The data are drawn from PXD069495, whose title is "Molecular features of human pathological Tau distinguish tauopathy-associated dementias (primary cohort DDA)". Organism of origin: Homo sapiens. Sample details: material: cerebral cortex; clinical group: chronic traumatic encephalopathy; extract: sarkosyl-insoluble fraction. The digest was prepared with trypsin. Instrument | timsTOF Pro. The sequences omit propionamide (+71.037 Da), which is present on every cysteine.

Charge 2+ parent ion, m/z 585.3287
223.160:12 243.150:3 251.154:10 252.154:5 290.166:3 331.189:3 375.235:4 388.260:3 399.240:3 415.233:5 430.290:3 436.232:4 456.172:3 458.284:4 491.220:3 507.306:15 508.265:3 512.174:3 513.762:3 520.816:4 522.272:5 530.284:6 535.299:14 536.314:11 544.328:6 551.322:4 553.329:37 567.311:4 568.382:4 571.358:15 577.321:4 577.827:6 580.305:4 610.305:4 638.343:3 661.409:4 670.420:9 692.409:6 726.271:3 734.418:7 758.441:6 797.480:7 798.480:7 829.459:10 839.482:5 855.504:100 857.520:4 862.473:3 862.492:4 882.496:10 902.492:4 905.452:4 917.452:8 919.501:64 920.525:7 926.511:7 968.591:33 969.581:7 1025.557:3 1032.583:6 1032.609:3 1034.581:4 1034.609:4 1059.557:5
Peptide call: HIGQVIM[+15.9949]SIR
Posterior probability: 99%
PTMs: oxidation on M7
Precursor mass error: +3.6 ppm
Explained intensity: 59%
Order not fixed by the main ion series: S8-R10
Matched peaks:
  251.154 b2+
  290.166 b3-H2O+
  375.235 y3+
  436.232 b4+
  507.306 a5+
  522.272 y4+
  535.299 b5+
  553.329 parent-CH4SO++
  571.358 y5-CH4SO+
  734.418 y6+
  798.480 y7-CH4SO+
  855.504 y8-CH4SO+
  862.473 y7+
  902.492 y8-NH3+
  919.501 y8+
  968.591 y9-CH4SO+
  1032.583 y9+